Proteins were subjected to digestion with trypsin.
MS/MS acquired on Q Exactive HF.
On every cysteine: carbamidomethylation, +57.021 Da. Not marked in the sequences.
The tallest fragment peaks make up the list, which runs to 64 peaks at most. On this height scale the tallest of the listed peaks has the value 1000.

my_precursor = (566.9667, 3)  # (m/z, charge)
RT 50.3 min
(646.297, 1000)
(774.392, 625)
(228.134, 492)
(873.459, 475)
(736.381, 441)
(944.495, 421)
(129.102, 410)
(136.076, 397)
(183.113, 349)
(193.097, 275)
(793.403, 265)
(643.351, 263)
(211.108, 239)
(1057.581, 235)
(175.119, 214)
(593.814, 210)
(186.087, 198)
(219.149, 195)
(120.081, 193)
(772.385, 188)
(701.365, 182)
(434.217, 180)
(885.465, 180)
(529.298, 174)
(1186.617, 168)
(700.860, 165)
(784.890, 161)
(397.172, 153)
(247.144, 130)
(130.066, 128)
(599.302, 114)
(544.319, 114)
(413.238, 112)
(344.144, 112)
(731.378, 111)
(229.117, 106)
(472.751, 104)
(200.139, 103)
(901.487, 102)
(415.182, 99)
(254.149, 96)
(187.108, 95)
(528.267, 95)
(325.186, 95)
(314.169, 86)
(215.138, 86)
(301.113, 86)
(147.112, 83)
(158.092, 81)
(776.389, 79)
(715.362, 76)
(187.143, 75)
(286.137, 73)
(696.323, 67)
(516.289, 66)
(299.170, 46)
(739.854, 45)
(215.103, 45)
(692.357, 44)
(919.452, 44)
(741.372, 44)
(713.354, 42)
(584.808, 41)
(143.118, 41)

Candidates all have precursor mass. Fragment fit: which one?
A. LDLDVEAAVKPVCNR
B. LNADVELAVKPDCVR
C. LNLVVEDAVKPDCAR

Answer: B
b and y ions matched to peaks: 3 for A, 18 for B and 4 for C.

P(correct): 99%
Explained peaks: {"158.092": "y1-NH3", "175.119": "y1", "186.087": "NA internal", "187.108": "DV-CO internal", "200.139": "a2", "211.108": "b2-NH3", "215.103": "DV internal", "228.134": "b2", "229.117": "VE internal", "286.137": "ADV internal", "299.170": "b3", "301.113": "NAD internal", "314.169": "ELA internal", "344.144": "DVE internal", "397.172": "b4-NH3", "413.238": "VELA internal", "415.182": "ADVE internal", "434.217": "y3", "472.751": "y8++", "529.298": "y9++", "584.808": "y10-H2O++", "593.814": "y10++", "643.351": "y11++", "646.297": "y5", "700.860": "y12++", "701.365": "y12++ 13C", "713.354": "b13++", "736.381": "y13++", "774.392": "y6", "784.890": "y14-NH3++", "793.403": "y14++", "873.459": "y7", "944.495": "y8", "1057.581": "y9", "1186.617": "y10"}